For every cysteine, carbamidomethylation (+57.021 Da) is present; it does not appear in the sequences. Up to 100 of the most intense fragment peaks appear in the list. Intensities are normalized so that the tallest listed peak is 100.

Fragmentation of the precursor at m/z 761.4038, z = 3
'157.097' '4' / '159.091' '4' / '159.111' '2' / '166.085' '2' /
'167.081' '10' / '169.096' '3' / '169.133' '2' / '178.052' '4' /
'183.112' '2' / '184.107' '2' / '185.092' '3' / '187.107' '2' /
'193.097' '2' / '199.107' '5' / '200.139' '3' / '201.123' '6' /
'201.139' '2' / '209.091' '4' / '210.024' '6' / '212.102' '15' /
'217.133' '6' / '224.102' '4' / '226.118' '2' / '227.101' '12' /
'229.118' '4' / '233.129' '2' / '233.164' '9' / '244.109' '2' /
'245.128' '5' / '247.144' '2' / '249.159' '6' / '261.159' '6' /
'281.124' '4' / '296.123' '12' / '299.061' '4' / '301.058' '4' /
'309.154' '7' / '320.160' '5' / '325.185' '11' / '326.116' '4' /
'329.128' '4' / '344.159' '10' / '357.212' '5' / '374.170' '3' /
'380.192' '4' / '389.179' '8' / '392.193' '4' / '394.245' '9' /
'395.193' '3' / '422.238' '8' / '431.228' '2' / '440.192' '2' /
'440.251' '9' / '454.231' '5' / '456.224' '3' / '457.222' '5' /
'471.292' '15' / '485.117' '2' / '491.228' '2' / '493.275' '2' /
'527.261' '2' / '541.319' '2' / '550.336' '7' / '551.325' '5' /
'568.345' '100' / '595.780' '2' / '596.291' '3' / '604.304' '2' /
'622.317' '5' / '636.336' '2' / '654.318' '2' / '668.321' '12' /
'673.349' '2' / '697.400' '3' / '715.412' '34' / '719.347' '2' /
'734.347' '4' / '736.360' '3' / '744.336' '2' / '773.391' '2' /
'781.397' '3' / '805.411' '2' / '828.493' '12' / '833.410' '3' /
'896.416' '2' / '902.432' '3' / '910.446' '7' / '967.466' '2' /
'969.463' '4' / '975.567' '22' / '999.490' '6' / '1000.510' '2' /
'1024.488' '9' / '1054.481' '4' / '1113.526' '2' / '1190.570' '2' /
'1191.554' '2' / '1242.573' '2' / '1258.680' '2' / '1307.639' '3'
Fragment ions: 568.345 y5, 715.412 y6, 975.567 y8, 212.102 int. PN, 471.292 y4, 828.493 y7, 668.321 b6, 325.185 int. PNL, 167.081 int. PS-H2O, 1024.488 b10, 233.164 int. FI-CO, 422.238 int. PPNI, 910.446 b8, 309.154 int. PPN, 217.133 int. FP-CO, 261.159 int. FI, 454.231 int. PNLE, 622.317 int. PAPNLE, 357.212 y3-NH3, 245.128 int. FP, 457.222 b4, 551.325 y5-NH3, 329.128 int. CPA, 380.192 int. PAPN, 229.118 b4²⁺, 157.097 int. PS-CO, 1307.639 b13, 185.092 int. PS, 456.224 int. FPPN, 169.096 int. PA, 781.397 b7, 1191.554 b12-NH3, 719.347 b14-NH3²⁺, 440.192 b4-NH3, 967.466 b9, 1190.570 b12-H2O, 431.228 int. PSVF, 184.107 int. PN-CO, 595.780 b12-H2O²⁺, 159.111 int. SV-CO, 493.275 int. PAPNL, 247.144 int. VF, 187.107 int. SV, 654.318 b13²⁺
Match: KCPAPNLEGGPSVFIFPPNIK
Posterior probability: 0.99
Modifications: only the fixed ones
Chemical formula: C106H164N26O28S
Intensity explained: 63%
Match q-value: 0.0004
Precursor neutral mass: 2281.190 Da
Order not fixed by the main ion series: K1-A4, P5-N6, P11-V13, P18-K21

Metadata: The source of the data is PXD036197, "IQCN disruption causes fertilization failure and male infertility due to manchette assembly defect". organism=Mus musculus. Proteolytic enzyme: trypsin. For these measurements the instrument was Q Exactive HF. The software merged each recognised isotope cluster into one peak at charge 1.